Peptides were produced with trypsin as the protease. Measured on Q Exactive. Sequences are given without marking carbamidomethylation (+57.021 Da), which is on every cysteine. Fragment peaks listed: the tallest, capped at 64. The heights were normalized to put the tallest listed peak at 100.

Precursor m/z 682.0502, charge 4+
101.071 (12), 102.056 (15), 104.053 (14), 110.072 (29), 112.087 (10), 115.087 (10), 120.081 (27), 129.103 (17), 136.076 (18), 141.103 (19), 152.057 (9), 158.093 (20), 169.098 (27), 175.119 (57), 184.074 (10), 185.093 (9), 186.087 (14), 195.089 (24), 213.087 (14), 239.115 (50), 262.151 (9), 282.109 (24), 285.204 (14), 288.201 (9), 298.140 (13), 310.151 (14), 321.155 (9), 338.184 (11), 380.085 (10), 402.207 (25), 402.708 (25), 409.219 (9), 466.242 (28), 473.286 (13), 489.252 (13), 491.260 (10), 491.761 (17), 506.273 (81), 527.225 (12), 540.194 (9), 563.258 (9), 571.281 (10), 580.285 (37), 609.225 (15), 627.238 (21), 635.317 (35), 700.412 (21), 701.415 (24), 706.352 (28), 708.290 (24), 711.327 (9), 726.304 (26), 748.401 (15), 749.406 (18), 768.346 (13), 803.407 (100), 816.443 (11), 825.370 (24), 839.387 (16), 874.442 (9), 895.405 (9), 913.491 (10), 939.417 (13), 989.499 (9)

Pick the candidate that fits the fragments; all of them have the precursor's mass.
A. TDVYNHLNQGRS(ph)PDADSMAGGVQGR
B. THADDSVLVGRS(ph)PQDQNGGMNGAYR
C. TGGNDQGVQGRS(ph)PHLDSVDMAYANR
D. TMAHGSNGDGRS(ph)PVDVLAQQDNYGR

B, THADDSVLVGRS(ph)PQDQNGGMNGAYR. Matches (b and y ions) = 1 for A, 14 for B, 2 for C and 1 for D.

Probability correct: 99%
Fragment assignments: immonium Q = 101.07 | immonium M = 104.05 | immonium H = 110.07 | immonium R-NH3 = 112.09 | immonium Y = 136.08 | y1-NH3 = 158.09 | y1 = 175.12 | b2 = 239.12 | b3 = 310.15 | y2-NH3 = 321.16 | y2 = 338.18 | y3 = 409.22 | y4 = 466.24 | y5-NH3 = 563.26 | y5 = 580.29 | b6-H2O = 609.23 | b6 = 627.24 | b7-H2O = 708.29 | y6 = 711.33 | b7 = 726.30 | y7 = 768.35 | y8 = 825.37 | b8 = 839.39 | y9 = 939.42